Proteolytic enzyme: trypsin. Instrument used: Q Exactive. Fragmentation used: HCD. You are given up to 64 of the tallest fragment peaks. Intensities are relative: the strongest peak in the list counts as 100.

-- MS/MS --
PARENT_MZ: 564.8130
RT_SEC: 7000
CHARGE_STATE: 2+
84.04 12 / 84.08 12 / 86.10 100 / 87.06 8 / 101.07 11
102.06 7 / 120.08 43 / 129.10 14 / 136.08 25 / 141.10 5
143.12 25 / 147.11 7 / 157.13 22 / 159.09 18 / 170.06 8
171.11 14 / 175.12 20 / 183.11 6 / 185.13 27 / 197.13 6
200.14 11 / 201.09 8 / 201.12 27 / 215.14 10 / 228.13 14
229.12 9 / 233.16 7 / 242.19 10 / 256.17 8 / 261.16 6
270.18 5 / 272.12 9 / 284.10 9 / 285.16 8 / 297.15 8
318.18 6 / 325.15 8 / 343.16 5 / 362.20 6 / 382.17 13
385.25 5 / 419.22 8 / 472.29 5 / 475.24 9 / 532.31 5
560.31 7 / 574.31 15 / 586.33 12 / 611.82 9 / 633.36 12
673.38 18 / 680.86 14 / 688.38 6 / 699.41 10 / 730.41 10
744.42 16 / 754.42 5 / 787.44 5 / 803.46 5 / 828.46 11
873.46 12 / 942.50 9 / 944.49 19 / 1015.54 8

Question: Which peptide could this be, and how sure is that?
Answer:
1) IAAEAVVWNR [almost certain]

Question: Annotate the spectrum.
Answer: imm L/I (86.10) | b2 (185.13) | a2 (157.13) | y1 (175.12) | y8 (944.49) | imm W (159.09) | y5 (673.38) | y6 (744.42) | y4 (574.31) | imm E-H2O (84.04) | y7 (873.46) | y3 (475.24) | AAE internal (272.12) | imm N (87.06) | b3 (256.17) | imm E (102.06) | AVV internal (270.18) | AAEA internal (343.16)

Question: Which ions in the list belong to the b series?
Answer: b2 and b3.

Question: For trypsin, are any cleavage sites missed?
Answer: Missed sites: 0.

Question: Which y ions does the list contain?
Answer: y1, y3, y4, y5, y6, y7 and y8.